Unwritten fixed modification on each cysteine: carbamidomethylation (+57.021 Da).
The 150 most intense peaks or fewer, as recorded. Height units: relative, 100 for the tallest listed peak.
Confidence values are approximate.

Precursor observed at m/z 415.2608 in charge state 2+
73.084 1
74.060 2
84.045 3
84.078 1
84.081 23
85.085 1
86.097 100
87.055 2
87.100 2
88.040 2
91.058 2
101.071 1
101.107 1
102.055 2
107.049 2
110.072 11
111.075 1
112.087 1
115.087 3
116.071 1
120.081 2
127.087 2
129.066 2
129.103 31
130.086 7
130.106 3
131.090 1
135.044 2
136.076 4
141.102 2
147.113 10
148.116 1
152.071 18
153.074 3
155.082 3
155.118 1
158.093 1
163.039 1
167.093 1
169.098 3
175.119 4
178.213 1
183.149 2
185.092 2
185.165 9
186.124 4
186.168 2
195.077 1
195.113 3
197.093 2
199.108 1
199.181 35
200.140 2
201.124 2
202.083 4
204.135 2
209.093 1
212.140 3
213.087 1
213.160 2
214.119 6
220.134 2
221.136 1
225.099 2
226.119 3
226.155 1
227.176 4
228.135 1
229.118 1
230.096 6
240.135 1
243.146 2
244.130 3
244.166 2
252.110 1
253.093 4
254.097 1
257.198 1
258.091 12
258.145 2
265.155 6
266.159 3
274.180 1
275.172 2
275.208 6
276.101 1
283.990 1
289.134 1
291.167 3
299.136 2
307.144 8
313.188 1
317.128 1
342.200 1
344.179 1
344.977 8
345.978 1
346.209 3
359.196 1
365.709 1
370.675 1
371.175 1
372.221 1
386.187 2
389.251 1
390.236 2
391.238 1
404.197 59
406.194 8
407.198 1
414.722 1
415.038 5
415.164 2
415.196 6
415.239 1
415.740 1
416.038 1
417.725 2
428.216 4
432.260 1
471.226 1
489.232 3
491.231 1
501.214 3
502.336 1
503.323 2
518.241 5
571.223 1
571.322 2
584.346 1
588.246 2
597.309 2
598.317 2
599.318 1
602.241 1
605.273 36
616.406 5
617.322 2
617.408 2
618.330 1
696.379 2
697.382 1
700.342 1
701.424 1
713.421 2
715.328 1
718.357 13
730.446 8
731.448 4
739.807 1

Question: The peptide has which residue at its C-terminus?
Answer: K, that is, lysine.

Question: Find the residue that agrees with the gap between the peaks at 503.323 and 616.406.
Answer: Observed 113.083, residue mass 113.084, matched to leucine or isoleucine (L/I).

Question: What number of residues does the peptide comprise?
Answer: Residue count: 7.

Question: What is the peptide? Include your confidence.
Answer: VNLLN(deam)KK
Confidence in the match: secure, 99%
Could also be: n/a

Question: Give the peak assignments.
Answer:
Imm-K-17: 84.081
Imm-K-17+i: 85.085
Imm-L/I: 86.097
Imm-N: 87.055
Imm-L/I+i: 87.100
Imm-K: 101.107
y1-18: 129.103
y1-17: 130.086
y1-18+i: 130.106
y1-17+i: 131.090
y1: 147.113
y1+i: 148.116
a2: 186.124
b2-17: 197.093
b2: 214.119
y2-18: 257.198
y2: 275.208
LLN(deam) internal: 342.200
y3-18: 372.221
y3: 390.236
y3+i: 391.238
y4: 503.323
y5: 616.406
y5+i: 617.408
y6-17: 713.421
y6: 730.446
y6+i: 731.448